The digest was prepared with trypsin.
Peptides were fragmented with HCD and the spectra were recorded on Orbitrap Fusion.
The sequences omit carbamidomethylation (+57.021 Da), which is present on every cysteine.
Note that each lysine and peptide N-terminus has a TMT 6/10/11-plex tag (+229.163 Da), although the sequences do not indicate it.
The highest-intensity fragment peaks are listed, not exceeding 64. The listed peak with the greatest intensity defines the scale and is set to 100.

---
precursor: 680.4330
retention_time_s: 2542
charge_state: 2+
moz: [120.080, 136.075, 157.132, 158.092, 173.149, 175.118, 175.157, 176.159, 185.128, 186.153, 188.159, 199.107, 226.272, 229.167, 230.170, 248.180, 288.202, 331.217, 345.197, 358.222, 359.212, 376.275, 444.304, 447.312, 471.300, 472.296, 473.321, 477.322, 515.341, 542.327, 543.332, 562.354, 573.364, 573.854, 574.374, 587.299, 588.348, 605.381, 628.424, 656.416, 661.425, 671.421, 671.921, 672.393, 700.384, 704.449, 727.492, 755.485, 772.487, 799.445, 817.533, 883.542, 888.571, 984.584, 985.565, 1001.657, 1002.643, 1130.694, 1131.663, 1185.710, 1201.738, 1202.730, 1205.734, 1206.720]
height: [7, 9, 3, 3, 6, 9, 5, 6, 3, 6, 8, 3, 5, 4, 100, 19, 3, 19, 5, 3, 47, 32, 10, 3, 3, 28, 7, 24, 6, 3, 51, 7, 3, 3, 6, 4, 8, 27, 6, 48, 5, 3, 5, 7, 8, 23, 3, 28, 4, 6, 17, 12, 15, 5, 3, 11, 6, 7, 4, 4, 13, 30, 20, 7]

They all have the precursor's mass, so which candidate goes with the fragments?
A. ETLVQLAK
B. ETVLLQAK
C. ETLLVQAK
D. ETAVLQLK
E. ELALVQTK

Option E. Ion types: b and y; matched: 5 for A, 5 for B, 5 for C, 4 for D and 14 for E.

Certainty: 0.99
Fragment matches: 230.17 is whole tag, 543.33 is b3, 656.42 is b4, 359.21 is b1, 376.28 is y1, 755.49 is b5, 472.30 is b2, 605.38 is y3, 477.32 is y2, 704.45 is y4, 331.22 is a1, 817.53 is y5, 888.57 is y6, 883.54 is b6, 1001.66 is y7, 444.30 is a2, 588.35 is y3-NH3, 515.34 is a3, 628.42 is a4, 671.92 is parent-NH3^2+, 984.58 is b7, 671.42 is parent-H2O^2+, 727.49 is a5, 157.13 is int(LA-CO), 185.13 is int(LA)